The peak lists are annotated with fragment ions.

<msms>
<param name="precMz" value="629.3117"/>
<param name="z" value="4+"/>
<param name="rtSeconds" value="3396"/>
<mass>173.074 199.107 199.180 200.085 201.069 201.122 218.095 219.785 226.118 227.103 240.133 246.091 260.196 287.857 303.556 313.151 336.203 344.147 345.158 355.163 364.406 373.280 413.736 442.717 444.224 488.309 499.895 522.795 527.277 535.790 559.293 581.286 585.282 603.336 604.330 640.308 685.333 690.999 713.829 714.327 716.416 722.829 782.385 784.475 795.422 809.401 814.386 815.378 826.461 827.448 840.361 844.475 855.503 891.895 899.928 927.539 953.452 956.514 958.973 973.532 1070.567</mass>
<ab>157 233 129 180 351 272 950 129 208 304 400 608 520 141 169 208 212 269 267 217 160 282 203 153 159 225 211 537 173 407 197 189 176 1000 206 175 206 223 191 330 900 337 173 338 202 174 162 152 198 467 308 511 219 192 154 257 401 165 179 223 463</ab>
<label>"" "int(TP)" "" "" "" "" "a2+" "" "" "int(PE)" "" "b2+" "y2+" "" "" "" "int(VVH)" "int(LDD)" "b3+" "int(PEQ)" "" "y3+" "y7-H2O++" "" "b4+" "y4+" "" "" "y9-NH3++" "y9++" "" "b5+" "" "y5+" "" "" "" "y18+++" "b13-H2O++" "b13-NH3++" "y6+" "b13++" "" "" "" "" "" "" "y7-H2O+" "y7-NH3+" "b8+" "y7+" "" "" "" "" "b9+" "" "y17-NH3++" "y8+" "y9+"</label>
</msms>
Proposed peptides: {"AC[Propionamide]VVHGSDLKDM[Oxidation]TPEQLDDILK": "99%"}
Mods: propionamide on C2 and oxidation on M12
Molecular formula: C106H176N28O38S2
Precursor mass error: +1.4 ppm
Matched intensity: 63%
Backbone bonds with an ion: 14 of 21
Organism: Bos taurus
Measured neutral mass: 2513.218 Da
Stretches of unproven order: A1-C2, G6-D8, K10-T13, L21-K22

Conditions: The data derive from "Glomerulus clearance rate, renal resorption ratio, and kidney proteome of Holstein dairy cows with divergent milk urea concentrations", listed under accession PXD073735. Origin (species): Bos taurus. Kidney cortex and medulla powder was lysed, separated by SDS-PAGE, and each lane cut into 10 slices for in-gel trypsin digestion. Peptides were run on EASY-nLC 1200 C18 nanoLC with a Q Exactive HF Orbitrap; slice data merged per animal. Experimental condition: strain: German Holstein; material: kidney cortex and medulla; medium: total mixed ration, 15% crude protein. The peptides result from digestion with trypsin. The peptides were measured on Q Exactive HF.